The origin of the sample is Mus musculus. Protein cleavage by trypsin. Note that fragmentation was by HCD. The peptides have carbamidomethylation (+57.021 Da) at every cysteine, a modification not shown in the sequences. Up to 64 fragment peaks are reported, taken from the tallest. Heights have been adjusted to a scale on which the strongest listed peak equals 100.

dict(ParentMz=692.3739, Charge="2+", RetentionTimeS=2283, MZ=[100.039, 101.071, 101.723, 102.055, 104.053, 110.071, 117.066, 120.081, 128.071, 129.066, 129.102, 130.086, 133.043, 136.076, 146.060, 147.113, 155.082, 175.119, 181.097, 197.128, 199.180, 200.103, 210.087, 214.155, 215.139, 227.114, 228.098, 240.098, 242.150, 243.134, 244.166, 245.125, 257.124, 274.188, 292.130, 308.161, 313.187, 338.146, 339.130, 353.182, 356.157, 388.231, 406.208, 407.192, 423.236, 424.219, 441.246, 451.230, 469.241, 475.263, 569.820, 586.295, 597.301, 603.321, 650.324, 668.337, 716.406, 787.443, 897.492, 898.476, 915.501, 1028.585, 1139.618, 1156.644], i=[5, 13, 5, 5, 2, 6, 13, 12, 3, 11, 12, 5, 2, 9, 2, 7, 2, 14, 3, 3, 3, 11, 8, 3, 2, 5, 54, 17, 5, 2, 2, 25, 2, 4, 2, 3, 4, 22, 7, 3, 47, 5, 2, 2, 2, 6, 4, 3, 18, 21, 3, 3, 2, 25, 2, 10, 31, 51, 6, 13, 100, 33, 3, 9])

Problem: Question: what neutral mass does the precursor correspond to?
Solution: First m/z − 1.00728, then × 2: 1382.733 Da.

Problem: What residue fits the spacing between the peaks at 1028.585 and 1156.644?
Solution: The two peaks differ by 128.059; this matches glutamine (Q), residue mass 128.059.

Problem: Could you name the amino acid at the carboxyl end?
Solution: R, that is, arginine.

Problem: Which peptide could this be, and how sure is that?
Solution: (fo)-AQQIQALQSNVR
Certainty: 0.85

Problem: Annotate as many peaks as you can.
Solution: 175.119 y1; 274.188 y2; 388.231 y3; 475.263 y4; 603.321 y5; 716.406 y6; 787.443 y7; 915.501 y8; 1028.585 y9; 1156.644 y10; 100.039 b1; 228.098 b2; 356.157 b3; 469.241 b4; 597.301 b5; 668.337 b6; 586.295 y5-NH3; 897.492 y8-H2O; 898.476 y8-NH3; 1139.618 y10-NH3; 569.820 y10-H2O 2+; 210.087 b2-H2O; 338.146 b3-H2O; 339.130 b3-NH3; 451.230 b4-H2O; 650.324 b6-H2O; 200.103 a2; 441.246 a4; 214.155 QI-CO internal; 242.150 QI internal; 257.124 QQ internal; 313.187 IQA internal; 101.071 imm. Q